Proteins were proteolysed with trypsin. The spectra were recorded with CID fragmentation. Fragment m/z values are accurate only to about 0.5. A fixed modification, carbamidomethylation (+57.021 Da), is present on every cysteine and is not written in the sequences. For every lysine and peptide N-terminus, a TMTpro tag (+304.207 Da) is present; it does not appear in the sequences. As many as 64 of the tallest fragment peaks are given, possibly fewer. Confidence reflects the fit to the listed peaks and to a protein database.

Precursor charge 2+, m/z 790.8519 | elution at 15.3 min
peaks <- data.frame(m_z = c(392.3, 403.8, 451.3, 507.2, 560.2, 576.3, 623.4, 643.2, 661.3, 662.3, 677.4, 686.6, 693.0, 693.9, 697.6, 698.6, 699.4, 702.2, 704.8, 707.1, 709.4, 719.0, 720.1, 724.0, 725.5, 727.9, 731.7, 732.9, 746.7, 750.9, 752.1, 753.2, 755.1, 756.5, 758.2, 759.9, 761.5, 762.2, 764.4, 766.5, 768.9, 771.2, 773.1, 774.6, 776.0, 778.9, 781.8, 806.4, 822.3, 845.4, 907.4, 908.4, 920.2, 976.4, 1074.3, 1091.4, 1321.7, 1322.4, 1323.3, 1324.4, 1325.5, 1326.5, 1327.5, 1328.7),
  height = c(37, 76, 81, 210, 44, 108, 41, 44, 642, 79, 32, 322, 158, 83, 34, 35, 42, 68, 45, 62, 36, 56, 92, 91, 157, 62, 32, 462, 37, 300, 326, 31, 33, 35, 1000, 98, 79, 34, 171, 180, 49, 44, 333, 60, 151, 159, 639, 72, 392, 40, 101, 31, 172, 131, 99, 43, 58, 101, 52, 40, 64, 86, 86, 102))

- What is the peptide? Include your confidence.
  * SDS[Phospho]MDTGAGSIR [0.99]

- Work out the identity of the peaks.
  560.2 = y6 | 661.3 = y7 | 907.4 = y9 | 1074.3 = y10 | 392.3 = b1 | 507.2 = b2 | 920.2 = b5 | 643.2 = y7-H2O | 976.4 = y10-H3PO4 | 1091.4 = y11-H3PO4 | 576.3 = b3-H3PO4 | 822.3 = b5-H3PO4 | 781.8 = precursor-H2O²⁺ | 662.3 = y7 iso1 | 908.4 = y9 iso1

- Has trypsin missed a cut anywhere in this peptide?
  It has none.

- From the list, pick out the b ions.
  b1, b2 and b5.

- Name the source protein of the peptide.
  ATPase inhibitor, mitochondrial (Atp5if1, O35143), residues 30 to 41.